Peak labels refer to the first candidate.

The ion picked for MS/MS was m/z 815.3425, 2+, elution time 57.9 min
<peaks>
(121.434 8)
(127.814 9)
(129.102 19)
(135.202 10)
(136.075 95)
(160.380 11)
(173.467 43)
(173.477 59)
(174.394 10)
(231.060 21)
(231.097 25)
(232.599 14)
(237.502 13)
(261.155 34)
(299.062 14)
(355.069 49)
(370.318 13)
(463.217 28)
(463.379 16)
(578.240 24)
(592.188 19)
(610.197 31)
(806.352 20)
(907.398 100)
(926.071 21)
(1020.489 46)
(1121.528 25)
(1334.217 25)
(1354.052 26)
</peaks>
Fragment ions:
261.155  y2 +KN
463.217  y4 +SD
578.240  y5 +D
806.352  y7 +DI
907.398  y8 +T
1020.489  y9 +L
1121.528  y10 +T
231.060  b2 +DD
610.197  b5 +YDT
592.188  b5-H2O
136.075  imm Y
Ranked matches:
* DDYDTLTDIDSDKN	near certain
PTMs: none; Mass error: +0.9 ppm; Share of listed intensity explained: 54%; Backbone bonds with an ion: 8 of 13; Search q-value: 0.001; From protein: SID1 transmembrane family member 2 (SIDT2, Q8NBJ9); Taxon: Homo sapiens; Observed mass: 1628.670 Da

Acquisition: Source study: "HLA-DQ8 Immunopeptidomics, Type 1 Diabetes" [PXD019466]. Sample: Homo sapiens. Cells lysed, HLA-DQ purified with anti-DQ antibody (SPV-L3), peptides eluted with acetic acid, RP-HPLC fractionated, concatenated fractions analysed by nanoLC on Orbitrap Fusion, data-dependent acquisition. No protease digestion was performed before the peptides were measured. Instrument | Orbitrap Fusion.